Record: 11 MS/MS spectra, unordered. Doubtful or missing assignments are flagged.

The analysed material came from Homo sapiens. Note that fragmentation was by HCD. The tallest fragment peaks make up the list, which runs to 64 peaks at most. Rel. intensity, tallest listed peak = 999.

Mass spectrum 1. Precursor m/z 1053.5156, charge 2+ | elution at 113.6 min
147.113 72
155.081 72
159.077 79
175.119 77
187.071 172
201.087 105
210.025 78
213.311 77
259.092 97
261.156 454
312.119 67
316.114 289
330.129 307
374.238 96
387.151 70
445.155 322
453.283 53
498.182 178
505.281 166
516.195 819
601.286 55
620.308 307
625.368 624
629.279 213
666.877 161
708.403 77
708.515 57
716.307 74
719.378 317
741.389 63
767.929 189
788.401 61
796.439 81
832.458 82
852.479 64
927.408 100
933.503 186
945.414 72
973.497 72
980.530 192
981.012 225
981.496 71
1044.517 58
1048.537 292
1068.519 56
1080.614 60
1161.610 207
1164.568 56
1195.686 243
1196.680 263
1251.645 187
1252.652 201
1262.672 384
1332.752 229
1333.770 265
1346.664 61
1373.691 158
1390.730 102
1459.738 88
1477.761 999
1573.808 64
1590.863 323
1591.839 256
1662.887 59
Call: DAEEAISQTIDTIVDMIKN - confident, 99%
Error: -1.5 ppm; Organism: Homo sapiens; Order taken from the database: D1-A2, K18-N19
Annotated peaks: 159.077: a2, 187.071: b2, 201.087: int AE, 259.092: int EE, 261.156: y2, 312.119: int AEE-H2O, 316.114: b3, 330.129: int AEE, 374.238: y3, 445.155: b4, 498.182: b5-H2O, 505.281: y4, 516.195: b5, 601.286: a6, 620.308: y5, 629.279: b6, 716.307: b7, 719.378: y6, 832.458: y7, 927.408: b9-H2O, 933.503: y8, 945.414: b9, 1044.517: p-H2O++, 1048.537: y9, 1161.610: y10, 1262.672: y11, 1373.691: y12-NH3, 1390.730: y12, 1459.738: y13-H2O, 1477.761: y13, 1573.808: y14-NH3, 1590.863: y14

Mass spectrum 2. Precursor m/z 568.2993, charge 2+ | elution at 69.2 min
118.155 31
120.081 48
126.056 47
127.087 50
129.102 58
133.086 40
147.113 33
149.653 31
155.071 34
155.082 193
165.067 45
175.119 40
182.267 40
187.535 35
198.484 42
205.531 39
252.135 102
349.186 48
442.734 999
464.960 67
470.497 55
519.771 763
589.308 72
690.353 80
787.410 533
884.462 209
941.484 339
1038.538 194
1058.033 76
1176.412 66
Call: PPGPPTGATANR - confident, 99%
Error: +5.2 ppm; Organism: Homo sapiens; Order taken from the database: G7-N11
Annotated peaks: 127.087: int PG-CO, 155.082: int PG, 175.119: y1, 252.135: b3, 349.186: b4, 442.734: y9++, 519.771: y11++, 589.308: y6, 690.353: y7, 787.410: y8, 884.462: y9, 941.484: y10, 1038.538: y11

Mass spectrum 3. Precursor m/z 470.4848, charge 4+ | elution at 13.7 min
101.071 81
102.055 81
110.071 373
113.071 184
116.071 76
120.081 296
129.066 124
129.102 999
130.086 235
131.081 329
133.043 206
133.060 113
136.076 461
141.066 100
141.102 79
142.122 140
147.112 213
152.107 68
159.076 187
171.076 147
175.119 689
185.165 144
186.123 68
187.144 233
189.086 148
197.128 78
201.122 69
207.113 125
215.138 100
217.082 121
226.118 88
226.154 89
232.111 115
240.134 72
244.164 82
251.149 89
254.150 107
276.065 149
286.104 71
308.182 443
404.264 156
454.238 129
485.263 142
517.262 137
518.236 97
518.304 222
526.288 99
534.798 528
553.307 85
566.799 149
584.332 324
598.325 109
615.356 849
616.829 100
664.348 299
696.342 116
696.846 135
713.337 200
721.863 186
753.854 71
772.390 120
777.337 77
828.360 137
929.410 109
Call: GTLTDC[Carbamidomethyl]VVM[Oxidation]RDPNTKR - confident, 99%
Error: +0.7 ppm; Order taken from the database: G1-T2, L3-T4, C6-V7, M9-D11, T14-K15
Annotated peaks: 131.081: a2, 133.043: immonium C(cam), 141.066: b2-H2O, 159.076: b2, 175.119: y1, 244.164: a3, 254.150: b3-H2O, 308.182: y5++, 404.264: y3, 485.263: y8-CH4SO++, 517.262: y8++, 518.236: int VM[Oxidation]RD, 518.304: y4, 534.798: y9-CH4SO++, 566.799: y9++, 598.325: y5-NH3, 615.356: y5, 664.348: y11-CH4SO++, 696.342: y11++, 696.846: y11++ M+1, 721.863: y12-CH4SO++, 753.854: y12++

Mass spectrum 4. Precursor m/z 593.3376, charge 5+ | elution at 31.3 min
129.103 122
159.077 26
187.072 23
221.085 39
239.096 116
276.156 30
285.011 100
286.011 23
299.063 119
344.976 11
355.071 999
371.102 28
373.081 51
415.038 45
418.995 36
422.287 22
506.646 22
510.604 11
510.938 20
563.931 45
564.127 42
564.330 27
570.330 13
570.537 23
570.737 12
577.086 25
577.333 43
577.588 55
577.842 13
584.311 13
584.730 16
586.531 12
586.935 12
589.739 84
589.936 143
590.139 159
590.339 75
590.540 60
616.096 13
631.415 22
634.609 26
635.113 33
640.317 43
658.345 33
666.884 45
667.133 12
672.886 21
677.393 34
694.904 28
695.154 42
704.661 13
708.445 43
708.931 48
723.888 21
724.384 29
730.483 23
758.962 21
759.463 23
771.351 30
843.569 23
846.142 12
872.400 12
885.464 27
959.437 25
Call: DALKTEFKANAEKTSGSNVKIVKVKKE - fairly confident, 90%
Error: +0.6 ppm; Organism: Homo sapiens; Order taken from the database: L3-E6, F7-K8, A9-K13, S15-K20, K23-K25, K26-E27
Annotated peaks: 159.077: a2, 187.072: b2, 276.156: y2, 422.287: y7++, 570.330: y26^5, 589.739: p-H2O^5, 589.936: p-NH3^5, 590.139: p-NH3^5 M+1, 590.339: p-NH3^5 M+2, 590.540: p-NH3^5 M+3, 631.415: y5, 658.345: b6, 677.393: y19+++, 708.445: y13++, 723.888: b13++, 724.384: b13++ M+1, 730.483: y6, 758.962: y14++, 759.463: y14++ M+1, 843.569: y7

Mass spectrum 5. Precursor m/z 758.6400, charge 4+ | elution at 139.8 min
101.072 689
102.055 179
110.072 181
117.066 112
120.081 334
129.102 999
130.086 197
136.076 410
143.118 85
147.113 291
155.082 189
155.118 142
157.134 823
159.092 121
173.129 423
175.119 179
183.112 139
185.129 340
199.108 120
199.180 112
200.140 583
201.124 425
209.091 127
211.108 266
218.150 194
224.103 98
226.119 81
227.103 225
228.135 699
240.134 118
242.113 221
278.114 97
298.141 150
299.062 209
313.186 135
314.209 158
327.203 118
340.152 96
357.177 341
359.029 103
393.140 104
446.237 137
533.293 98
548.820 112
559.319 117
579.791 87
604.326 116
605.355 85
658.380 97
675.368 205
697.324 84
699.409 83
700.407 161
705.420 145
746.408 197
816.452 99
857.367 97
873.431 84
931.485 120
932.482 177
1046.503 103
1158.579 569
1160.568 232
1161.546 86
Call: AIQPGSINYDLLKTENLNDDEKLNNAK isolated at M+1 - fairly confident, 85%
Organism: Homo sapiens; Order taken from the database: A1-I2, P4-L12, K13-L17, E21-K22
Annotated peaks: 101.072: immonium Q, 102.055: immonium E, 129.102: y1-H2O, 130.086: y1-NH3, 136.076: immonium Y, 147.113: y1, 157.134: a2, 185.129: b2, 200.140: y2-H2O, 201.124: y2-NH3, 218.150: y2, 224.103: int PGS-H2O, 242.113: int PGS, 313.186: b3, 357.177: int ENL, 393.140: int NYD, 446.237: y4, 559.319: y5, 816.452: y7, 873.431: y15++, 931.485: y8, 932.482: y8 M+1, 1046.503: y9, 1160.568: y10

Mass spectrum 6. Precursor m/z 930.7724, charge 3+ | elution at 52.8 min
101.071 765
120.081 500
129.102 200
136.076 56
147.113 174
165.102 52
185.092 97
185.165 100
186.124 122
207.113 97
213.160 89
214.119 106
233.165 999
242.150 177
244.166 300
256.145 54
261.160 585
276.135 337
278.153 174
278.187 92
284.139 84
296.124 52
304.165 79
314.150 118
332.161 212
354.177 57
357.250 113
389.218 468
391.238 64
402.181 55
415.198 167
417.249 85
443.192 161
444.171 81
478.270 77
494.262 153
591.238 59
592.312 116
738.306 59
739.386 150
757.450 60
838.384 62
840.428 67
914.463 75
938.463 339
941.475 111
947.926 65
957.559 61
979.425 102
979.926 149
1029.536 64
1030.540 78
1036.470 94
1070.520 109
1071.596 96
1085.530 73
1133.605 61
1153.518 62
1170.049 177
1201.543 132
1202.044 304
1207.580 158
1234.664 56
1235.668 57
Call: LFQPSFLGM[Oxidation]ESC[Carbamidomethyl]GIHETTFNSIMK - confident, 99%
Error: +3.3 ppm; Order taken from the database: L1-F2, P4-L7, G8-I14
Annotated peaks: 101.071: immonium Q, 120.081: immonium F, 129.102: y1-H2O, 147.113: y1, 233.165: a2, 261.160: b2, 278.153: y2, 314.150: int PSF-H2O, 332.161: int PSF, 389.218: b3, 391.238: y3, 478.270: y4, 592.312: y5, 739.386: y6, 840.428: y7, 941.475: y8, 979.425: y17++, 979.926: y17++ M+1, 1070.520: y9, 1201.543: y21++, 1202.044: y21++ M+1, 1207.580: y10

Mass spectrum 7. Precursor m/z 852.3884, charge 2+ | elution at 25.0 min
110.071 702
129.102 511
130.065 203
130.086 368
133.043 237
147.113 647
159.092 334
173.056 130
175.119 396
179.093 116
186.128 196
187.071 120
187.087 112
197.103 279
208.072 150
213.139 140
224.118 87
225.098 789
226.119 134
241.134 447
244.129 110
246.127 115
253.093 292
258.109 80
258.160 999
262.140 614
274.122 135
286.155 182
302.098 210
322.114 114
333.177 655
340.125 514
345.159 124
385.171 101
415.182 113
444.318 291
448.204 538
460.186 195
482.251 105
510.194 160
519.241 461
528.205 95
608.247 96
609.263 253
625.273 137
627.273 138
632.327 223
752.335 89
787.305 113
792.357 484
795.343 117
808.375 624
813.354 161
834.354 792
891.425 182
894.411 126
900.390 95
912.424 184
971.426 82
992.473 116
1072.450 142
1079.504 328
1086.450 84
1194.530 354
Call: WVSHDSTVC[Carbamidomethyl]LADADK - confident, 99%
Error: +0.1 ppm; Organism: Homo sapiens; Order taken from the database: W1-V2, S3-H4
Annotated peaks: 110.071: immonium H, 129.102: y1-H2O, 130.086: y1-NH3, 133.043: immonium C(cam), 147.113: y1, 159.092: immonium W, 187.071: int AD, 197.103: int SH-CO, 225.098: int SH, 244.129: y2-H2O, 246.127: int C[Carbamidomethyl]L-CO, 253.093: int HD, 258.109: int ADA, 258.160: a2, 262.140: y2, 274.122: int C[Carbamidomethyl]L, 286.155: b2, 302.098: int DAD, 322.114: int SHD-H2O, 333.177: y3, 340.125: int SHD, 345.159: int C[Carbamidomethyl]LA, 448.204: y4, 460.186: int C[Carbamidomethyl]LAD, 519.241: y5, 625.273: b5, 632.327: y6, 792.357: y7, 795.343: b7-H2O, 813.354: b7, 891.425: y8, 894.411: b8-H2O, 912.424: b8, 992.473: y9, 1072.450: b9, 1079.504: y10, 1194.530: y11

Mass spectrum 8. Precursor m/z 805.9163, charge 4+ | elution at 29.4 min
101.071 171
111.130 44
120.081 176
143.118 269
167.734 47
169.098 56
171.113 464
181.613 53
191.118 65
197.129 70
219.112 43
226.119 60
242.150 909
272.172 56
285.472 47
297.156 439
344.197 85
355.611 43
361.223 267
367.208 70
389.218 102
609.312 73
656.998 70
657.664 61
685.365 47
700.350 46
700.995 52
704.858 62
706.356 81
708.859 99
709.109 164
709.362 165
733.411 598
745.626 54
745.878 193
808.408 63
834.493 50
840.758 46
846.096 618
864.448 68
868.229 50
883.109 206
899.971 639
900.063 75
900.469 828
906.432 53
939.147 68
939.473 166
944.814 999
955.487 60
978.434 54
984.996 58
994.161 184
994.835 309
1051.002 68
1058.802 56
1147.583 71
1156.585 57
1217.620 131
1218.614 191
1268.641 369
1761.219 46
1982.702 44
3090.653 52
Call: GLAFPAQPQQQQQPPHHLPQQMPVQHPR - fairly confident, 90%
Error: +3.1 ppm; Organism: Homo sapiens; Order taken from the database: G1-L2, P5-Q7, P8-Q13, P14-L18, P19-Q21, P23-H26, P27-R28
Annotated peaks: 101.071: immonium Q, 120.081: immonium F, 143.118: a2, 169.098: int PA, 171.113: b2, 191.118: int AF-CO, 197.129: int PV, 219.112: int AF, 226.119: int QP, 242.150: b3, 272.172: y2, 297.156: int PAQ, 361.223: a4, 367.208: y6++, 389.218: b4, 609.312: y10++, 685.365: b7, 733.411: y6, 745.626: y25++++, 846.096: y21+++, 864.448: y7, 899.971: y15++, 900.469: y15++ M+1, 944.814: y24+++, 955.487: y16-NH3++, 1217.620: y10, 1218.614: y10 M+1, 1268.641: y21++

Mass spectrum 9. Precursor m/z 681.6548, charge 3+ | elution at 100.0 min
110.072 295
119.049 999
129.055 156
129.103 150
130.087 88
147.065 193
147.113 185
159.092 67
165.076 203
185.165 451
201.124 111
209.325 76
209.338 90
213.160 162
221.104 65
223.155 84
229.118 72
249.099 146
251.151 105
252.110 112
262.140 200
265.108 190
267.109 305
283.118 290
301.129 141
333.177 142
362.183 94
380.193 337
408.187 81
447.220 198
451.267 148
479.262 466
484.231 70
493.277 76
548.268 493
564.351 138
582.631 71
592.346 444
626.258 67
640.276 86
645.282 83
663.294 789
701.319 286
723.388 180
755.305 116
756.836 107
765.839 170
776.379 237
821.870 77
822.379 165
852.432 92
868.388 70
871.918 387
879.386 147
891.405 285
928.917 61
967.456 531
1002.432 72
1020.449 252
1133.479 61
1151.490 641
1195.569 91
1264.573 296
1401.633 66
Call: EK[Carbamyl]VIEHIMEDLDTNADK - tentative, 60%; [Carbamyl]-EKVIEHIMEDLDTNADK - doubtful, 30%
Positional isomers that this scan does not fully resolve.
Organism: Homo sapiens
Annotated peaks, assuming the first: 110.072: immonium H, 129.103: y1-H2O, 130.087: y1-NH3, 147.113: y1, 185.165: int VI-CO, 201.124: int DL-CO, 213.160: int VI, 223.155: int HI-CO, 229.118: int DL, 249.099: int EH-H2O, 251.151: int HI, 262.140: y2, 267.109: int EH, 333.177: y3, 362.183: int IEH-H2O, 380.193: int IEH, 447.220: y4, 479.262: int VIEH, 493.277: int IEHI, 548.268: y5, 645.282: y6-H2O, 663.294: y6, 701.319: y12++, 756.836: y13-H2O++, 765.839: y13++, 776.379: y7, 822.379: y14++, 871.918: y15++, 891.405: y8, 1002.432: y9-H2O, 1020.449: y9, 1133.479: y10-H2O, 1151.490: y10, 1264.573: y11, 1401.633: y12

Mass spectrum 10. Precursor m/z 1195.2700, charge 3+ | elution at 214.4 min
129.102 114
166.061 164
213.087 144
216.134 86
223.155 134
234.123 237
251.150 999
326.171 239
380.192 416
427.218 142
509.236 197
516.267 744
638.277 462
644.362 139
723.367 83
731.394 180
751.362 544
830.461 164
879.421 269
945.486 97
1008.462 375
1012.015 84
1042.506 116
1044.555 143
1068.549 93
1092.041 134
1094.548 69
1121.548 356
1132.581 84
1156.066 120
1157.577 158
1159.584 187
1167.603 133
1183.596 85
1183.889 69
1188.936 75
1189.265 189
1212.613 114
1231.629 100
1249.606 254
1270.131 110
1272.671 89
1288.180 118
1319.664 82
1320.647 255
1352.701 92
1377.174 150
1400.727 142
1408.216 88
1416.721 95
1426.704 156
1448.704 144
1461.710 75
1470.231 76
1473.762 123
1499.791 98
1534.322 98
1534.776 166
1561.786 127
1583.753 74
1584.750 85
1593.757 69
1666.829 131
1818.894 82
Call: LHEEEIQELQAQIQEQHVQIDVDVSKPDLTA isolated at M+1 - fairly confident, 90%
Organism: Homo sapiens; Order taken from the database: L1-H2, Q14-E15, Q16-H17, P27-A31
Annotated peaks: 213.087: int PD, 216.134: int SK, 223.155: a2, 251.150: b2, 326.171: int PDL, 380.192: b3, 427.218: int PDLT, 509.236: b4, 516.267: y5, 638.277: b5, 644.362: y6, 723.367: a6, 731.394: y7, 751.362: b6, 830.461: y8, 879.421: b7, 945.486: y9, 1008.462: b8, 1042.506: b17++, 1044.555: y10, 1092.041: b18++, 1121.548: b9, 1156.066: b19++, 1159.584: y11, 1167.603: y21++, 1188.936: p-H2O+++, 1189.265: p-NH3+++, 1212.613: b20++, 1231.629: y22++, 1249.606: b10, 1270.131: b21++, 1272.671: y12, 1288.180: y23++, 1319.664: b22++, 1320.647: b11, 1352.701: y24++, 1377.174: b23++, 1400.727: y13, 1408.216: y25-NH3++, 1416.721: y25++, 1426.704: b24++, 1448.704: b12, 1461.710: b25-NH3++, 1470.231: b25++, 1499.791: y14, 1561.786: b13, 1666.829: y29++, 1818.894: b15

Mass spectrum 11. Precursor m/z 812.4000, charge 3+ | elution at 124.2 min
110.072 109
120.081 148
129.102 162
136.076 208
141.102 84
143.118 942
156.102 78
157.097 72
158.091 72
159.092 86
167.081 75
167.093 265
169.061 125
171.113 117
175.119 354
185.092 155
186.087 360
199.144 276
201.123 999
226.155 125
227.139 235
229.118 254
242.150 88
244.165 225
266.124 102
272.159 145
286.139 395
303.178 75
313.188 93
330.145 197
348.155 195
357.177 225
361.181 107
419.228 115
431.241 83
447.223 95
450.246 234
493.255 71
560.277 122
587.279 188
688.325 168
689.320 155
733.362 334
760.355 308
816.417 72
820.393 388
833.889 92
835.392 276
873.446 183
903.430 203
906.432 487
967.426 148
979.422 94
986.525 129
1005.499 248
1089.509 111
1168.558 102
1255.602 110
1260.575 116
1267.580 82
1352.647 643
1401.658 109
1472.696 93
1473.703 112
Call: IANDQGNRITPSYVAFTPEGER - fairly confident, 90%
Error: -3.9 ppm; Organism: Homo sapiens; Order taken from the database: I1-T10, P18-E19, G20-E21
Annotated peaks: 120.081: immonium F, 136.076: immonium Y, 158.091: y1-NH3, 175.119: y1, 286.139: int TPS, 330.145: int PSY-H2O, 348.155: int PSY, 361.181: y3, 419.228: int VAFT, 447.223: int PSYV, 587.279: y5, 688.325: y6, 835.392: y7, 906.432: y8, 1005.499: y9, 1168.558: y10, 1255.602: y11, 1352.647: y12